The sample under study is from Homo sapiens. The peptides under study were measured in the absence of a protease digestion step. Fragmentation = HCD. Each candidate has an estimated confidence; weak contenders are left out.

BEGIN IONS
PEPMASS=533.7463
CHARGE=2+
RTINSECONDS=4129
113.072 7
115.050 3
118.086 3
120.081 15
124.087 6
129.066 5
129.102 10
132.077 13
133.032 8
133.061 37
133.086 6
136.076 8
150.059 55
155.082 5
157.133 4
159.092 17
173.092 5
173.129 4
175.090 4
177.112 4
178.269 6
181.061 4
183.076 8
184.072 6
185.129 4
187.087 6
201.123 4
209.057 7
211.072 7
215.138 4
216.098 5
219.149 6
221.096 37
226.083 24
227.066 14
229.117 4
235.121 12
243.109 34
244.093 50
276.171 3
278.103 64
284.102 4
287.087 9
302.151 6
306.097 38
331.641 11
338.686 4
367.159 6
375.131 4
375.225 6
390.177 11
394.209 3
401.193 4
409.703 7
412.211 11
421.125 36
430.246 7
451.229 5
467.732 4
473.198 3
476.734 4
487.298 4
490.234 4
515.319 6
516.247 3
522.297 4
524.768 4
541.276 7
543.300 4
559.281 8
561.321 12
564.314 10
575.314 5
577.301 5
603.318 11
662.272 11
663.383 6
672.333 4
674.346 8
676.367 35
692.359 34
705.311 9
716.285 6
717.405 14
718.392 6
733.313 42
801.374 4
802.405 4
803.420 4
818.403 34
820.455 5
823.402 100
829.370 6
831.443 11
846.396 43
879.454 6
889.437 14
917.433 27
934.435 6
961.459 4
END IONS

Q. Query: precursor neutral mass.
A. Neutral mass = 2 × (m/z − 1.00728) = 1065.478 Da.

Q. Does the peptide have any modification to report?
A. The answer is no.

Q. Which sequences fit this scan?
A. DQMMRAIAM
Confidence: almost certain, 99%

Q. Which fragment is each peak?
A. y1+ +M (150.059), y2+ +A (221.096), y5+ +RAI (561.321), y6+ +M (692.359), y7+ +M (823.402), b2+ +DQ (244.093), b3+ +M (375.131), b5+ +MR (662.272), b5++ (331.641), b6+ +A (733.313), b6++ (367.159), b7+ +I (846.396), b8+ +A (917.433), y8-NH3+ (934.435), b2-H2O+ (226.083), b2-NH3+ (227.066), b6-NH3+ (716.285), b7-NH3+ (829.370), a2+ (216.098), a7+ (818.403), a8+ (889.437), internal AI-CO (157.133), internal AI (185.129)

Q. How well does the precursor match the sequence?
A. theoretical_mz=533.7457; error=+1.0 ppm.